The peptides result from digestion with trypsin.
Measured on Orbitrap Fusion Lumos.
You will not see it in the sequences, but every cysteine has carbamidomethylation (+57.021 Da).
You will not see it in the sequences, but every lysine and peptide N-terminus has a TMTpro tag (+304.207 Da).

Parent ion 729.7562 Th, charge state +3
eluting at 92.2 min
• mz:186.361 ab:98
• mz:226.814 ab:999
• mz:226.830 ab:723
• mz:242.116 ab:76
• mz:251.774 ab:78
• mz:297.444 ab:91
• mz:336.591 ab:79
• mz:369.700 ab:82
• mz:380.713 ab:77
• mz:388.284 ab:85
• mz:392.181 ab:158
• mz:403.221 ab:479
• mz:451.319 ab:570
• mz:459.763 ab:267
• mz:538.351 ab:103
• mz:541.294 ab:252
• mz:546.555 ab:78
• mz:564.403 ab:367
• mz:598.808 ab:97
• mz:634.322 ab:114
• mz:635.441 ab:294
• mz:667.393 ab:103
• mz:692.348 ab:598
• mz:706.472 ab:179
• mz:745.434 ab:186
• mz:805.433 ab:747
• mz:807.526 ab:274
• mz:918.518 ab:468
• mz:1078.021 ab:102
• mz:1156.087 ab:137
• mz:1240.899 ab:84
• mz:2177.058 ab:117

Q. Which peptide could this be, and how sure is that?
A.
#1 GESNILYDALTAAIK	99%

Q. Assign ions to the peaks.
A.
- 392.181: int(LYD)
- 451.319: y1
- 564.403: y2
- 635.441: y3
- 692.348: b4
- 706.472: y4
- 805.433: b5
- 807.526: y5
- 918.518: b6

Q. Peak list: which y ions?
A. y1, y2, y3, y4 and y5.

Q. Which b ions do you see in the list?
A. b4, b5 and b6.